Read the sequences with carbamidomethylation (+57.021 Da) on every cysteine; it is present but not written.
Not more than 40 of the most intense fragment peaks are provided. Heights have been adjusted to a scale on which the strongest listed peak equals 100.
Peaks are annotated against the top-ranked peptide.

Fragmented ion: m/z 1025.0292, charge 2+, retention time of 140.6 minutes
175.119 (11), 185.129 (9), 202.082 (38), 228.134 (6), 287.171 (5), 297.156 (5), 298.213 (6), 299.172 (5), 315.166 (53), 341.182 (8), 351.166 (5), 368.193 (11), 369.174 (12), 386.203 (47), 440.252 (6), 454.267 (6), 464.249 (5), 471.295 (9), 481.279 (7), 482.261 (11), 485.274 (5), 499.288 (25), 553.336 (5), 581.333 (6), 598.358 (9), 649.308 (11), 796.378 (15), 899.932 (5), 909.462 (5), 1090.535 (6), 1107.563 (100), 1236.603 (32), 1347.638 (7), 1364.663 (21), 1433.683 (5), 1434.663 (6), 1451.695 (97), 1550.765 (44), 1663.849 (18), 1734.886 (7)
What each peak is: y1 = 175.119, y5 = 649.308, y6 = 796.378, y7 = 909.462, y9 = 1107.563, y10 = 1236.603, y11 = 1364.663, y12 = 1451.695, y13 = 1550.765, y14 = 1663.849, y15 = 1734.886, b2 = 202.082, b3 = 315.166, b4 = 386.203, b5 = 499.288, b6 = 598.358, y9-NH3 = 1090.535, y11-NH3 = 1347.638, y12-H2O = 1433.683, y12-NH3 = 1434.663, b3-H2O = 297.156, b4-H2O = 368.193, b4-NH3 = 369.174, b5-H2O = 481.279, b5-NH3 = 482.261, b6-NH3 = 581.333, a3 = 287.171, a5 = 471.295, int LA = 185.129, int NL = 228.134, int LAL = 298.213, int NLA = 299.172
Putative peptide: SNLALVSQEPTLFNCSIR [99%]
Mods: only the fixed ones | Bonds covered: 12 of 17 | Order not fixed by the main ion series: S1-N2, P10-T11, N14-I17

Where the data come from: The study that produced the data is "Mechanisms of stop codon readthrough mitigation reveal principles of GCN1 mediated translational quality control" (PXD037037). Species in the dataset: Caenorhabditis elegans and Homo sapiens. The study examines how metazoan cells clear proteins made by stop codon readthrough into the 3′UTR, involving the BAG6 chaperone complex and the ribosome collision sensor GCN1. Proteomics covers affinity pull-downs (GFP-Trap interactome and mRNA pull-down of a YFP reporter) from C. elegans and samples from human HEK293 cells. Peptides were produced with trypsin as the protease. Fragmentation by HCD; spectra measured on Q Exactive HF.